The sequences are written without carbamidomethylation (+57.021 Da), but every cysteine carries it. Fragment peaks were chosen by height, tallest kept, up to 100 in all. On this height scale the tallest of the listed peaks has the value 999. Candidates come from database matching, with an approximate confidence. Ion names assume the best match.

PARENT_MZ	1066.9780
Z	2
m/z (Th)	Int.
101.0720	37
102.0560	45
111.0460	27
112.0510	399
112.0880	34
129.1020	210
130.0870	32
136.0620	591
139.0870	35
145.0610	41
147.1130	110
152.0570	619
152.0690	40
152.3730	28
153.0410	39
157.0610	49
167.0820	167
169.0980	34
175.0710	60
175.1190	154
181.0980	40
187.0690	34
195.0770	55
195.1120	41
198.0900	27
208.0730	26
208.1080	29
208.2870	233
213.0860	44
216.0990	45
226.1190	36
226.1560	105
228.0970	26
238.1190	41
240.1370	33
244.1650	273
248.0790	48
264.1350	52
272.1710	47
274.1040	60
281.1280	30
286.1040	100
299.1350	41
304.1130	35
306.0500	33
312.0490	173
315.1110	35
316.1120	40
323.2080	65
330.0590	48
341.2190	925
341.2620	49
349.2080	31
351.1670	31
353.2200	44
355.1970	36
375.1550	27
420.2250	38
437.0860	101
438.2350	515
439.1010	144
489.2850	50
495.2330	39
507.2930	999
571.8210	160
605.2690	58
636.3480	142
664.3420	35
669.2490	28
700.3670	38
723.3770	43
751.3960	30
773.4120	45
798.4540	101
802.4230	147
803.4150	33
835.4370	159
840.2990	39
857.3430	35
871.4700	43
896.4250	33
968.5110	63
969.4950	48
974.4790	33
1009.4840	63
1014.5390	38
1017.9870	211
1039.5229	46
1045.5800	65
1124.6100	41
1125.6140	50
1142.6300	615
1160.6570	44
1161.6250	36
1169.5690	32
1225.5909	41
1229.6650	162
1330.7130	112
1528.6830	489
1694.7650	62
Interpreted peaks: 147.1130 = y1, 244.1650 = y2, 341.2190 = y3, 605.2690 = y5, 175.0710 = b2, 304.1130 = b3, 375.1550 = b4, 1528.6830 = b15, 129.1020 = y1-H2O, 130.0870 = y1-NH3, 226.1560 = y2-H2O, 323.2080 = y3-H2O, 507.2930 = y5-H3PO4, 835.4370 = y8-H3PO4, 1045.5800 = y10-H3PO4, 1142.6300 = y11-H3PO4, 571.8210 = y11-H3PO4 2+, 1229.6650 = y12-H3PO4, 1330.7130 = y13-H3PO4, 773.4120 = y15-H3PO4 2+, 974.4790 = y19-H3PO4 2+, 157.0610 = b2-H2O, 286.1040 = b3-H2O, 1694.7650 = b17-H3PO4, 1017.9870 = precursor-H3PO4 2+, 187.0690 = internal-AD, 195.1120 = internal-PP, 213.0860 = internal-DP, 216.0990 = internal-NT, 316.1120 = internal-EAD, 636.3480 = internal-PPIGRD, 102.0560 = imm. E, 112.0880 = imm. R-NH3
Peptide: SSEADNTTSPPIGRDPS(ph)PPK
Certainty: 99%
Mods: phosphorylation on S17; Molecular formula: C85H138N25O37P; Theoretical neutral mass: 2131.9423 Da; Mass error: -0.4 ppm; Cleavages seen: 7 of 19; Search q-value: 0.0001; Species: Neurospora crassa; Measured neutral mass: 2131.941 Da

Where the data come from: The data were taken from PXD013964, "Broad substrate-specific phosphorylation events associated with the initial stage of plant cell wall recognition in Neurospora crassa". Taxon: Neurospora crassa. Cleaved with trypsin. The mass spectrometer used for acquisition was Q Exactive.